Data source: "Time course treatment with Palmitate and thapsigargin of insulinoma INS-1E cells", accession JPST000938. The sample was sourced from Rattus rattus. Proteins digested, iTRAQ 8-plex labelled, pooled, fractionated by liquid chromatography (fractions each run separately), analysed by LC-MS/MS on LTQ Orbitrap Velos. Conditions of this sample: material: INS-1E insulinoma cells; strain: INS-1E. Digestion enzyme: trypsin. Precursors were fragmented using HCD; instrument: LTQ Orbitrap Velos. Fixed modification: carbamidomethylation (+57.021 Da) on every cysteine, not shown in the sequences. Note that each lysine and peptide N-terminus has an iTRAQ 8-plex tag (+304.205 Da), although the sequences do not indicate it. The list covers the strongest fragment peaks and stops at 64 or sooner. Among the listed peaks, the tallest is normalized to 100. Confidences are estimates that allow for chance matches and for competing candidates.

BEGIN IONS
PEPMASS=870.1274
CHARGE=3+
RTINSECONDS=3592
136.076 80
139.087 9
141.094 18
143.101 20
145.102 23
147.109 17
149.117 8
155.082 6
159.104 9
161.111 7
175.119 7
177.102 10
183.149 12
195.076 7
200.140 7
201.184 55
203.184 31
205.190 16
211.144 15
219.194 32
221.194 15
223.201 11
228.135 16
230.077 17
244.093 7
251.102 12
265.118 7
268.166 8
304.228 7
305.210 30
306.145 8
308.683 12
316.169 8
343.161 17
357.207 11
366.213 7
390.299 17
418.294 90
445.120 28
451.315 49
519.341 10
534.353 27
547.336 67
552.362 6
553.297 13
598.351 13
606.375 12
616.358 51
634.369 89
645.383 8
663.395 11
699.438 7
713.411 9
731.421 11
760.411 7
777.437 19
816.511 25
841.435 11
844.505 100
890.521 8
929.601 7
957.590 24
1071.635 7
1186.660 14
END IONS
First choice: IESPLLNDYTGFLNEM[Oxidation]K (confidence 0.99)
Molecular formula: C103[13C]14H186N26[15N]2O36S
Calculated mass: 2607.3716 Da
Mass error: -4.3 ppm
Neutral mass: 2607.360 Da
Residues whose order the peaks leave open: Y9-L13, N14-E15
What each peak is:
136.08,Y immonium
183.15,internal-PL-CO
200.14,internal-LN-CO
211.14,internal-PL
228.14,internal-LN
230.08,internal-ND
244.09,internal-NE
265.12,internal-YT
305.21,cleaved tag
306.15,internal-TGF
343.16,internal-LND
390.30,a1
418.29,b1
451.32,y1
519.34,a2
534.35,y2-CH4SO
547.34,b2
553.30,internal-PLLND
598.35,y2
606.38,a3
616.36,b3-H2O
634.37,b3
663.40,y3-CH4SO
713.41,b4-H2O
731.42,b4
777.44,y4-CH4SO
816.51,a5
841.44,y4
844.51,b5
890.52,y5-CH4SO
929.60,a6
957.59,b6
1071.64,b7
1186.66,b8